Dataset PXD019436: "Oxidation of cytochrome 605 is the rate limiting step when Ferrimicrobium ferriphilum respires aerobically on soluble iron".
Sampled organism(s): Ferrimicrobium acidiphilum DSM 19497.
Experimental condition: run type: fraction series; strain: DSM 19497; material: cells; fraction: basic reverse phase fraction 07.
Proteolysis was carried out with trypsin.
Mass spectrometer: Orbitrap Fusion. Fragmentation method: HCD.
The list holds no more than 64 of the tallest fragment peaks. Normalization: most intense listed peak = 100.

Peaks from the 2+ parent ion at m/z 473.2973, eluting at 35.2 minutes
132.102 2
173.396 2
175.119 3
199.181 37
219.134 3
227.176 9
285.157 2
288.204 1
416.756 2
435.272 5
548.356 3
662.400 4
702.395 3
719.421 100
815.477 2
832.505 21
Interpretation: IIGNLFIR
Match confidence: firm
Could also be: none close
Monoisotopic mass: 944.5807 Da | Error: -0.7 ppm | Protein match: GMP synthase [glutamine-hydrolyzing] (guaA, A0A0D8FXT2) | Organism: Ferrimicrobium acidiphilum | Observed mass: 944.580 Da
Identified fragments:
175.12,y(1)
199.18,a(2)
227.18,b(2)
285.16,int IGN
288.20,y(2)
416.76,y(7)++
435.27,y(3)
548.36,y(4)
662.40,y(5)
702.40,y(6)-NH3
719.42,y(6)
815.48,y(7)-NH3
832.51,y(7)